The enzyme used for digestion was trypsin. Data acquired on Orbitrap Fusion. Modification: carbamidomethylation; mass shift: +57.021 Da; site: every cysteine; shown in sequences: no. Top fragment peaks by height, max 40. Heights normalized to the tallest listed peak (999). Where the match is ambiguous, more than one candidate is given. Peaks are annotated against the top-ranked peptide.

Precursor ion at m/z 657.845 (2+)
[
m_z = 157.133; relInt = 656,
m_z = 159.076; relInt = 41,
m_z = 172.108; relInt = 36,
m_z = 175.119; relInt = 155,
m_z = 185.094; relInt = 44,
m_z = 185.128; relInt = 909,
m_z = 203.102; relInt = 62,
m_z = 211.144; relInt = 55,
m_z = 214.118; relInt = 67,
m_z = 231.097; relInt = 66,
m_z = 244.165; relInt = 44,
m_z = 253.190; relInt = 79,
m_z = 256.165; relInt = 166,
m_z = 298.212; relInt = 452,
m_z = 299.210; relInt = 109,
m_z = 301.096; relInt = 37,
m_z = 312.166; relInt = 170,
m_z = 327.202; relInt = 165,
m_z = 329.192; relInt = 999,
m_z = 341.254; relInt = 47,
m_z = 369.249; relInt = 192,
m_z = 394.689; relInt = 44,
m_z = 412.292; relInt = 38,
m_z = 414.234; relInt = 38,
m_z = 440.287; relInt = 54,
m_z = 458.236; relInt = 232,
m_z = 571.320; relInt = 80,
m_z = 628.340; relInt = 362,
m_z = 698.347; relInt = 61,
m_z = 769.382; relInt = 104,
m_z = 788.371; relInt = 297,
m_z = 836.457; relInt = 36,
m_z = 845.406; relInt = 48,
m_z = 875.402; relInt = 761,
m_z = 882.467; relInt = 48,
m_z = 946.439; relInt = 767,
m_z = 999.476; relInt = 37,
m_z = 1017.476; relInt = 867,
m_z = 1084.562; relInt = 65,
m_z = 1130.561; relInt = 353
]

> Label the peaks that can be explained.
y1+ at 175.119 | y3+ at 329.192 | y4+ at 458.236 | y5+ at 571.320 | y6+ at 628.340 | y7+ at 788.371 | y7++ at 394.689 | y8+ at 875.402 | y9+ at 946.439 | y10+ at 1017.476 | y11+ at 1130.561 | b2+ at 185.128 | b3+ at 298.212 | b4+ at 369.249 | b5+ at 440.287 | y3-NH3+ at 312.166 | a2+ at 157.133 | a4+ at 341.254 | a5+ at 412.292 | int. AS at 159.076 | int. IAA at 256.165

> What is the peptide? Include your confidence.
{"AIIAASCGLEPGR": "secure, 99%"}

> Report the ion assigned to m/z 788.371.
At m/z 788.371: y7+, corresponding to the last 7 residues (CGLEPGR), charge 1+.

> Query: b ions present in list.
b2, b3, b4 and b5.